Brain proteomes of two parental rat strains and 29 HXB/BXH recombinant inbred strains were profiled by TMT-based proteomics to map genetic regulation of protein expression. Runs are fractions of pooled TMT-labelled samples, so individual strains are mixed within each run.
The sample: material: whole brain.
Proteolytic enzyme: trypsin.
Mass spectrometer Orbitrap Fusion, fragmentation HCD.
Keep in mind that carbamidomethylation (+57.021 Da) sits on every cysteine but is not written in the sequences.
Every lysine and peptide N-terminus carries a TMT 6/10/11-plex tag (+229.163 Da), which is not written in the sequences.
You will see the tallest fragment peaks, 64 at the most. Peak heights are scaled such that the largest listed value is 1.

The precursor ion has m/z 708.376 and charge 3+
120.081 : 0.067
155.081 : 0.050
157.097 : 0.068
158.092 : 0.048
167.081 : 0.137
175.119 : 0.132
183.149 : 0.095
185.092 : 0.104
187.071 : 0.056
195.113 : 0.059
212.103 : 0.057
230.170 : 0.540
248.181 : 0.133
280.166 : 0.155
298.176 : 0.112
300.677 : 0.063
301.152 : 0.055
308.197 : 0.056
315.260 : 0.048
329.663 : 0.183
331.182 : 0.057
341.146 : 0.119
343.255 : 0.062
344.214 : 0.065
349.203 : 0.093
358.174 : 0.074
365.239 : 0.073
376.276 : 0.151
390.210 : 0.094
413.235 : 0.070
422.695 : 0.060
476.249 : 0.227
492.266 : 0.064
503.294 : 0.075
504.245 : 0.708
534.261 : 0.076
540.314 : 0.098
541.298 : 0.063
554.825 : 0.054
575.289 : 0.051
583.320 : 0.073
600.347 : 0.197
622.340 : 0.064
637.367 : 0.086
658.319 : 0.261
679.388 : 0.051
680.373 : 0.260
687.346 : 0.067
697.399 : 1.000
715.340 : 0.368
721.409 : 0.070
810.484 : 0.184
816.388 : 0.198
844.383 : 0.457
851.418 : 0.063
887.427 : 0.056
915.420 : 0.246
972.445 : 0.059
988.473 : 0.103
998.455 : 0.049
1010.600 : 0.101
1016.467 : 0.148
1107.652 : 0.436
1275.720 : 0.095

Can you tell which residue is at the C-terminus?
The residue is arginine (R).

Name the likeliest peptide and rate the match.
{"GGCPGGEATPSLLPPLGGTR": 0.99}

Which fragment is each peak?
ion	m/z
internal PG	155.081
internal PS-CO	157.097
y1-NH3+	158.092
internal PS-H2O	167.081
y1+	175.119
internal PS	185.092
internal GE	187.071
internal PP	195.113
internal PGG	212.103
tag ion	230.170
internal PSL-H2O	280.166
internal PSL	298.176
y6++	300.677
internal LPP	308.197
internal PGGE	341.146
b2+	344.214
y7++	349.203
y4+	390.210
a3+	476.249
y5+	503.294
b3+	504.245
y6-NH3+	583.320
y6+	600.347
b5+	658.319
y7-H2O+	679.388
y7-NH3+	680.373
a6+	687.346
y7+	697.399
b6+	715.340
y8+	810.484
a7+	816.388
b7+	844.383
a8+	887.427
b8+	915.420
a9+	988.473
b9-H2O+	998.455
y10+	1010.600
b9+	1016.467
y11+	1107.652

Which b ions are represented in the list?
b2, b3, b5, b6, b7, b8 and b9.